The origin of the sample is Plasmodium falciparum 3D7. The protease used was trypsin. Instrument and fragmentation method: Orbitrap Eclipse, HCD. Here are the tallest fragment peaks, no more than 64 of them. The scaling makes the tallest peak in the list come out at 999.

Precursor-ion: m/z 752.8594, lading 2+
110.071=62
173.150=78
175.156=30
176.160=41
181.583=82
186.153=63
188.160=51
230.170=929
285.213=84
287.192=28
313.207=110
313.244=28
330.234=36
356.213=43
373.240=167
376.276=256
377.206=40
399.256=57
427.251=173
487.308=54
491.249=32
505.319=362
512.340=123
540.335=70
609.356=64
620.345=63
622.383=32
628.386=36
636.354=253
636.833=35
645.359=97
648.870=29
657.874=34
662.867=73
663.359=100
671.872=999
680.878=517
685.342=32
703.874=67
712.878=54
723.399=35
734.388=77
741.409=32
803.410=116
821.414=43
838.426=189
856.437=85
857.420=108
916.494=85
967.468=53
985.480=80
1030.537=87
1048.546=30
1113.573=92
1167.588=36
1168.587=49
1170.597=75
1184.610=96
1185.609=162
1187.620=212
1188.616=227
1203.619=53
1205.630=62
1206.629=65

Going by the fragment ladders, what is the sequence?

The neutral mass calculated from the precursor m/z 752.8594 and charge 2+ is 1503.704 Da.

We read the y series from the C-terminus, starting from water plus a proton (19.018):
y1 376.276: +357.258 = K(+229.16)
y2 505.319: +129.043 = E
y3 620.345: +115.026 = D
y4 734.388: +114.043 = N
Last y ion to whole peptide (MH+): 770.32 = residues not identified by this step

b series (read from the N-terminus; start 1.007, a proton):
b1 377.206: +376.199 = M(+15.99) with the terminal +229.16
b2 491.249: +114.043 = N

From b 491.249, y 734.388 and the neutral mass: 280.08 = residues not identified by this step

That gives (tmt)-M(ox)N<gap 280.08>NDEK(tmt); these steps do not settle the rest.

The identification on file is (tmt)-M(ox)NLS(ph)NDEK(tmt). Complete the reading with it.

280.08: LS(ph), 280.082 by calculation
Total: 1503.705 Da calculated, 1503.704 Da from the precursor.

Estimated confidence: 99%
Peak identities: 230.17 (intact tag) | 505.32 (y(2)) | 376.28 (y(1)) | 427.25 (b(2)-64) | 803.41 (y(5)-98) | 1030.54 (y(7)-98) | 916.49 (y(6)-98) | 734.39 (y(4)) | 540.34 (b(3)-64) | 703.87 (precursor-98^2) | 620.35 (y(3)) | 487.31 (y(2)-18) | 377.21 (b(1)) | 491.25 (b(2))